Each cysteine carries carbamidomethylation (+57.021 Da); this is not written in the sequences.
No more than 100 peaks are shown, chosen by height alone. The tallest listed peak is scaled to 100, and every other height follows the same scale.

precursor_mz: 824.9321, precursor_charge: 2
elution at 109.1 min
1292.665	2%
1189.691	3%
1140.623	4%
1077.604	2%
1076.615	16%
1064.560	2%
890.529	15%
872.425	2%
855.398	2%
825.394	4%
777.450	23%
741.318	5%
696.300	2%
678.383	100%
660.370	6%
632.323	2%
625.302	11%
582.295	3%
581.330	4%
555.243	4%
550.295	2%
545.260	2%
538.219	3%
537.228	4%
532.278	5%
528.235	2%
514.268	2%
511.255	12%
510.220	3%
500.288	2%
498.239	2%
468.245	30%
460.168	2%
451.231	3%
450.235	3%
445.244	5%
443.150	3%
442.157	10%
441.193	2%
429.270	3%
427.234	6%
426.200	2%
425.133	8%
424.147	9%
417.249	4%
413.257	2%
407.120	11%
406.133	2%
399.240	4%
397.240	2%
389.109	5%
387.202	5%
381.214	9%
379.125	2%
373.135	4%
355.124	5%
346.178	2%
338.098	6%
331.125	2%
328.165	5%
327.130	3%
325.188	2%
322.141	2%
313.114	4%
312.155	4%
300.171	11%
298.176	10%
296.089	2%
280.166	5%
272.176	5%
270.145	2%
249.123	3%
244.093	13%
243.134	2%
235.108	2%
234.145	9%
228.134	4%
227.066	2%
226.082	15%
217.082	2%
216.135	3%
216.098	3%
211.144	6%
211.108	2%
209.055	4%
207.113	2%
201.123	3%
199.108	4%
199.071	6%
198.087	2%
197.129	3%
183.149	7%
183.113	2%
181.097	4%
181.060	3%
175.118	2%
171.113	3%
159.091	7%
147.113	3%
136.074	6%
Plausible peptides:
1. ENESLWLVPISFSK (99%)
Mods: none
Molecular formula: C77H117N17O23
Bond coverage: 12 of 13
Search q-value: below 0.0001
Source protein: Aminopeptidase (g.39303, A0A1B6FHQ9)
Precursor neutral mass: 1647.850 Da
Stretches of unproven order: E1-N2
Ions assigned: 147.113 (y1+ +K), 234.145 (y2+ +S), 381.214 (y3+ +F), 468.245 (y4+ +S), 581.330 (y5+ +I), 678.383 (y6+ +P), 777.450 (y7+ +V), 890.529 (y8+ +L), 1076.615 (y9+ +W), 1189.691 (y10+ +L), 244.093 (b2+ +EN), 373.135 (b3+ +E), 460.168 (b4+ +S), 216.135 (y2-H2O+), 450.235 (y4-H2O+), 660.370 (y6-H2O+), 226.082 (b2-H2O+), 227.066 (b2-NH3+), 355.124 (b3-H2O+), 442.157 (b4-H2O+), 555.243 (b5-H2O+), 741.318 (b6-H2O+), 216.098 (a2+), 183.113 (internal-SL-H2O), 183.149 (internal-PI-CO), 197.129 (internal-VP), 199.071 (internal-ES-H2O), 201.123 (internal-SL), 207.113 (internal-SF-CO), 211.144 (internal-PI), 217.082 (internal-ES), 235.108 (internal-SF), 272.176 (internal-LW-CO), 280.166 (internal-PIS-H2O), 298.176 (internal-PIS), 300.171 (internal-LW), 313.114 (internal-NES-H2O), 322.141 (internal-SFS), 331.125 (internal-NES), 387.202 (internal-SLW), 399.240 (internal-WLV), 413.257 (internal-LWL), 445.244 (internal-PISF), 500.288 (internal-SLWL), 532.278 (internal-PISFS), 159.091 (imm(W))

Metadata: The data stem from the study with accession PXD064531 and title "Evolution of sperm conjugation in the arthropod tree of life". Conditions of this sample: organism: Cuerna striata; material: spermatostyles (pooled from several males); extract: SDS-PAGE gel slice, in-gel tryptic digest; fraction: gel slice 3. The protease here was trypsin. Instrument = Orbitrap Fusion Lumos.